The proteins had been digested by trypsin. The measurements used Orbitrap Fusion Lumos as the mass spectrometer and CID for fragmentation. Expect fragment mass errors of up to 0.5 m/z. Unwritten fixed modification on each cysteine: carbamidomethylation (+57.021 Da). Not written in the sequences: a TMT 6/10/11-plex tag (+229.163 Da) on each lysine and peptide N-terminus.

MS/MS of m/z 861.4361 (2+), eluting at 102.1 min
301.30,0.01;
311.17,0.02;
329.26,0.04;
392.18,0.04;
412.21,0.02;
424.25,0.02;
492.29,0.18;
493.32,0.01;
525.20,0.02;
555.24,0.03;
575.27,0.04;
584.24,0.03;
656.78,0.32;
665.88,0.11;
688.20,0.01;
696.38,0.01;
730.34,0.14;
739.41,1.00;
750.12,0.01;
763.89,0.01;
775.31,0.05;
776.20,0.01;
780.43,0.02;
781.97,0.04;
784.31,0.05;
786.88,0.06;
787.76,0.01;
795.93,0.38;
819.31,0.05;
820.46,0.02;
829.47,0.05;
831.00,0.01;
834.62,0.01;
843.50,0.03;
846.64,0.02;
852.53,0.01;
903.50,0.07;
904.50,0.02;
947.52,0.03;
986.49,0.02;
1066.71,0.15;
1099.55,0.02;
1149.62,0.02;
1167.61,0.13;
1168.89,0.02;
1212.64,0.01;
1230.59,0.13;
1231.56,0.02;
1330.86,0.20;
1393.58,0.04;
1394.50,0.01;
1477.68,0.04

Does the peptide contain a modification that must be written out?
Yes. Modification entry: oxidation on M10.

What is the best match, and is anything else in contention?
VYPGEQYTYM[Oxidation]LL, confident, 99%

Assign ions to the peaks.
329.26 → b1
392.18 → y3
492.29 → b2
493.32 → b2 iso1
555.24 → y4
656.78 → y5
775.31 → b5
776.20 → b5 iso1
819.31 → y6
820.46 → y6 iso1
903.50 → b6
904.50 → b6 iso1
947.52 → y7
1066.71 → b7
1149.62 → b8-18
1167.61 → b8
1230.59 → y10
1231.56 → y10 iso1
1330.86 → b9
1393.58 → y11
1394.50 → y11 iso1
1477.68 → b10

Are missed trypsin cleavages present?
Zero.

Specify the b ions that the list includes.
b1, b2, b5, b6, b7, b8, b9 and b10.

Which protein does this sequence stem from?
Ceruloplasmin (CP, P00450), residues 149 to 160.